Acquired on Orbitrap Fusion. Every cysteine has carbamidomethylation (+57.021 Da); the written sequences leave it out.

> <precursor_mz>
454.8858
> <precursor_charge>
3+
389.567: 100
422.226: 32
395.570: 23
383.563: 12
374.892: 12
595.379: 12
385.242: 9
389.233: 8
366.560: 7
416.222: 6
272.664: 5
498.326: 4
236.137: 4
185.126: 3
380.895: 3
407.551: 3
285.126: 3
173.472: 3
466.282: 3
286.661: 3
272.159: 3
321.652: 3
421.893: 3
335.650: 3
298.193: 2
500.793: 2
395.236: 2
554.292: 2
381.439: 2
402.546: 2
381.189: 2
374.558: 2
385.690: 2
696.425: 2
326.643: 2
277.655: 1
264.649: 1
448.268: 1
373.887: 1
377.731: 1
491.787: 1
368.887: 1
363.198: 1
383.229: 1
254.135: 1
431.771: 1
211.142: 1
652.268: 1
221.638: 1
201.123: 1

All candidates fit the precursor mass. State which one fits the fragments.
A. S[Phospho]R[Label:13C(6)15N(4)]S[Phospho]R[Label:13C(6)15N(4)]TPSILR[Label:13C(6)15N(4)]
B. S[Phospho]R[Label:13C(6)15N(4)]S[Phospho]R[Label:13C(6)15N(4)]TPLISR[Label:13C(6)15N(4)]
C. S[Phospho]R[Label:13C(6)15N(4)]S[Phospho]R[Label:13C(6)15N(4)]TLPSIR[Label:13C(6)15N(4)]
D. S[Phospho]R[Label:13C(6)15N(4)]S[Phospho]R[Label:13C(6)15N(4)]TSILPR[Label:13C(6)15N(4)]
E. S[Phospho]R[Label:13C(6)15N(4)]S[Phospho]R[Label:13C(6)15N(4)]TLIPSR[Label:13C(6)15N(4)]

Answer: B
Ion types: b and y; matched: 6 for A, 8 for B, 6 for C, 5 for D and 6 for E.

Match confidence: high, 95%
Annotation:
185.126	y1
272.159	y2
385.242	y3
498.326	y4
595.379	y5
298.193	y5++
696.425	y6
431.771	y7++
466.282	y8-H3PO4++
236.137	b2-H3PO4
285.126	b4-H3PO4++
335.650	b5-H3PO4++
422.226	prec-H3PO4+++